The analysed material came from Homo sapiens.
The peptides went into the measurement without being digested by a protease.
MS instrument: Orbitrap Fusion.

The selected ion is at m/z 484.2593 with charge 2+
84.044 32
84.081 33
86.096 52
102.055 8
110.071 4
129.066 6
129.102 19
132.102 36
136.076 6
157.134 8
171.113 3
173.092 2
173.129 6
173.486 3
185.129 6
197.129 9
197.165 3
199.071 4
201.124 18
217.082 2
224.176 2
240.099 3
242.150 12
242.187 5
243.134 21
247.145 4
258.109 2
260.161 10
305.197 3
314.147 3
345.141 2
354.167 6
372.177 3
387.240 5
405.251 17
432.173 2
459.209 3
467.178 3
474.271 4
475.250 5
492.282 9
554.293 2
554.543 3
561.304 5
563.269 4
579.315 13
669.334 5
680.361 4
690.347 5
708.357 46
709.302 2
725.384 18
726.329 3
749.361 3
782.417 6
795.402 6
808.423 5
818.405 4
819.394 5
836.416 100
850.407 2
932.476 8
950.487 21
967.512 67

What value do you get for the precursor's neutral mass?
Mass (neutral) 966.504 Da, computed as (m/z − 1.00728) × 2.

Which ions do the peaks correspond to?
  132.102 y1
  260.161 y2
  563.269 y5
  726.329 y6
  242.187 b2
  405.251 b3
  492.282 b4
  579.315 b5
  708.357 b6
  836.416 b7
  242.150 y2-18
  243.134 y2-17
  372.177 y3-17
  459.209 y4-17
  709.302 y6-17
  224.176 b2-18
  387.240 b3-18
  474.271 b4-18
  561.304 b5-18
  690.347 b6-18
  818.405 b7-18
  819.394 b7-17
  680.361 a6
  808.423 a7
  475.250 prec-18^2+
  967.512 prec
  199.071 SE-18 internal
  217.082 SE internal
  240.099 EQ-18 internal
  258.109 EQ internal
  345.141 SEQ internal
  432.173 SSEQ internal
  467.178 YSSE internal
  84.044 E-18 immonium
  84.081 K-17 immonium
  86.096 L/I immonium
  102.055 E immonium
  136.076 Y immonium

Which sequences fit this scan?
KLYSSEQL (99%)

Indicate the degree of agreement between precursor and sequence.
The calculated m/z is 484.2584, so the error is +1.9 ppm.

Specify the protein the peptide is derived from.
DNA damage-inducible transcript 4 protein (DDIT4, Q9NX09), residues 220 to 227.